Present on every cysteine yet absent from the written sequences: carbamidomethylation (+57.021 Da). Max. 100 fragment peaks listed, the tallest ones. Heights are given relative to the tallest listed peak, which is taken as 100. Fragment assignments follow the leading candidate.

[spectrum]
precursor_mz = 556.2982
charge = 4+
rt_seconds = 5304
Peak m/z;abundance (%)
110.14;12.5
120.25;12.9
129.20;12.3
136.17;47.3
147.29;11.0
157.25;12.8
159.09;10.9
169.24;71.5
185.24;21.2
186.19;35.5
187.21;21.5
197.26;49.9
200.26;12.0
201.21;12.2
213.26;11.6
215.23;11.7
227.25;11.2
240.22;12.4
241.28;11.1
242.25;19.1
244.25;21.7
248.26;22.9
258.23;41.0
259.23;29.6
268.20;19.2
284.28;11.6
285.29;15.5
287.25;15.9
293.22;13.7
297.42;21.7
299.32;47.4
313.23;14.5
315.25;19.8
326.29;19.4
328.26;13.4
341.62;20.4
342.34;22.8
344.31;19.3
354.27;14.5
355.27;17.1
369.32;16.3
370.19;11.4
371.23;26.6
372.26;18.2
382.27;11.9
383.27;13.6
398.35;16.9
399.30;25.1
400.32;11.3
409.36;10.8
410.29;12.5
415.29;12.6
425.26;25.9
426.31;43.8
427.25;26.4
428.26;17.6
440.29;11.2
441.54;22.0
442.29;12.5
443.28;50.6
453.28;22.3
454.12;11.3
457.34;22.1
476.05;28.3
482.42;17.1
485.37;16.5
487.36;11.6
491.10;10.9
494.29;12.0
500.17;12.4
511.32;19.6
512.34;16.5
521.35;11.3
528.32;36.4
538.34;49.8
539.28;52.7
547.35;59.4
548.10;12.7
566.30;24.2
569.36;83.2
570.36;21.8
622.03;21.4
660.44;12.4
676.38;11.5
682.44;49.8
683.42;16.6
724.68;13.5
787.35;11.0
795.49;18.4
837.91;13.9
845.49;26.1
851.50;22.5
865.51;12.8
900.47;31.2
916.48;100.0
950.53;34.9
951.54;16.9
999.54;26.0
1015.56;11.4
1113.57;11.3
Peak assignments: {"399.30": "y3", "569.36": "y5", "682.44": "y6", "795.49": "y7", "287.25": "b2", "457.34": "b4", "326.29": "b6++", "851.50": "b8", "426.31": "b8++", "950.53": "b9", "476.05": "b9++", "1113.57": "b10", "622.03": "b11++", "382.27": "b3-H2O or y3-NH3", "110.14": "Imm-H", "120.25": "Imm-F", "136.17": "Imm-Y", "570.36": "y5 isotope", "683.42": "y6 isotope", "951.54": "b9 isotope"}
Shortlist:
1. (+26.02)-LFLGHGAEVYEGQIIGIHSR 0.85
Modifications: an acetaldehyde adduct on the N-terminus; Bond coverage: 11 of 19; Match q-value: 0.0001; Measured neutral mass: 2221.164 Da; Order taken from the database: L1-F2, L3-G4, H5-G6, A7-E8, G12-Q13, G16-I17, H18-R20

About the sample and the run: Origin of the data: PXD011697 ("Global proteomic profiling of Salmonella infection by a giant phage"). The sample was sourced from Salmonella phage SPN3US. The proteins underwent trypsin digestion. Note that the instrument was Orbitrap Fusion Lumos. Fragments were measured at unit resolution, so match them within 0.5 m/z.